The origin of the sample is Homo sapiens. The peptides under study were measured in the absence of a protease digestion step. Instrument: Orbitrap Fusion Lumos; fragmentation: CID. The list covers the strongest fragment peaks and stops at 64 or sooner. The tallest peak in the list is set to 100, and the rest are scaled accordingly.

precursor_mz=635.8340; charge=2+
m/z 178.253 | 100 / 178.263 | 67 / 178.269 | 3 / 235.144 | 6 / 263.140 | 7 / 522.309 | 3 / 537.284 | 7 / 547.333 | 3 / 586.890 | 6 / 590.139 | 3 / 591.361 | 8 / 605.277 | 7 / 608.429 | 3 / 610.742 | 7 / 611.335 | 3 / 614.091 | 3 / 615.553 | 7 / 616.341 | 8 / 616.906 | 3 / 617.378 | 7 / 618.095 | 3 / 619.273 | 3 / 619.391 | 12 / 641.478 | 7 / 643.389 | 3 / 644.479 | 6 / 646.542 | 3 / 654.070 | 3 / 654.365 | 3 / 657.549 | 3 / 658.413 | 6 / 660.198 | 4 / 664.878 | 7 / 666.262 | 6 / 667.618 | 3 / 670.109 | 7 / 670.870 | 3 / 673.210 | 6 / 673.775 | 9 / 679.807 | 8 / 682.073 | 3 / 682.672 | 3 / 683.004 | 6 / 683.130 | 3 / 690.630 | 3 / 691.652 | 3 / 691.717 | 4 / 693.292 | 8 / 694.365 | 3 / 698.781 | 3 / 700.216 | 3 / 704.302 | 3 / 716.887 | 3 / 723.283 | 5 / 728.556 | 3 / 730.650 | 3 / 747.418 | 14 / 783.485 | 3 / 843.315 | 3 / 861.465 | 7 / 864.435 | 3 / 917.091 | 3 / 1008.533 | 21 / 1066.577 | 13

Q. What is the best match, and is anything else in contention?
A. YVFNPIFGKW - confident, 99%

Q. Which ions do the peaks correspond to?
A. a2 = 235.144; b2 = 263.140; y4 = 537.284; y6 = 747.418; y7 = 861.465; b7-NH3 = 864.435; y8 = 1008.533; b9 = 1066.577

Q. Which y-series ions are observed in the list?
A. y4, y6, y7 and y8.

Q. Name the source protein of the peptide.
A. ER membrane protein complex subunit 1 (EMC1, Q8N766), residues 602 to 611.